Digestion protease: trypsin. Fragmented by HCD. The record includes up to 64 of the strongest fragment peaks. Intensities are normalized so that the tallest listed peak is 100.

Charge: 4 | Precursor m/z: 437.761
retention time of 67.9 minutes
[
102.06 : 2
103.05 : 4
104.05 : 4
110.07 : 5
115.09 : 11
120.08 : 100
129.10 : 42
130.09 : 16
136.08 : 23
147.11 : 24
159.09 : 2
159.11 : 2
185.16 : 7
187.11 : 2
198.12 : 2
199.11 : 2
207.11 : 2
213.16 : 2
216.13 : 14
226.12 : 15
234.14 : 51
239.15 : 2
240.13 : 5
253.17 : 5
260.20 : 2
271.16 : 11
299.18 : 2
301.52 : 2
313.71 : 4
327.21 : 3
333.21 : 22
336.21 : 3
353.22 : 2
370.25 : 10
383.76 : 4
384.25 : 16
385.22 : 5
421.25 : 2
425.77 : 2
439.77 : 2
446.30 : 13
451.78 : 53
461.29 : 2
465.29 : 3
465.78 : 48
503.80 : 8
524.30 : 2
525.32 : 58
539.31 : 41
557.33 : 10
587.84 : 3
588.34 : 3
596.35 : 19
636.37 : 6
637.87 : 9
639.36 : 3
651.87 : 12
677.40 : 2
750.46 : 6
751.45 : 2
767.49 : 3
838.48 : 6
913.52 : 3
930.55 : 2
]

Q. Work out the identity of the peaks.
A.
imm F	120.08
y2	234.14
b7++	465.78
y1-H2O	129.10
b8++	539.31
y1	147.11
imm Y	136.08
y3	333.21
y1-NH3	130.09
b6++	384.25
int. PQ	226.12
y2-H2O	216.13
y4	446.30
b10++	651.87
b4++	271.16
y5-NH3	557.33
int. IV-CO	185.16
b6-NH3	750.46
b2-NH3	253.17
b3	385.22
b7-NH3	913.52
b9++ isotope	588.34
b6	767.49
y6++	336.21
b9++	587.84
int. VS	187.11
b4-NH3	524.30
int. IV	213.16
b7	930.55
int. PQ-CO	198.12
int. VS-CO	159.11

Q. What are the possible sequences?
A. LRDRILYFPQIVSK, 0.99

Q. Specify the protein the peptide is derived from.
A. Isochorismatase domain-containing protein 2B (Isoc2b, Q9DCC7), residues 27 to 40.

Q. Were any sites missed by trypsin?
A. The missed-cleavage count is 2, with no cut after R2 and R4.

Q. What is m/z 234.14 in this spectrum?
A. m/z 234.14 is due to y2, that is, the last 2 residues (SK), charge 1+.

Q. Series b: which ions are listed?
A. b3, b4, b6, b7, b8, b9 and b10.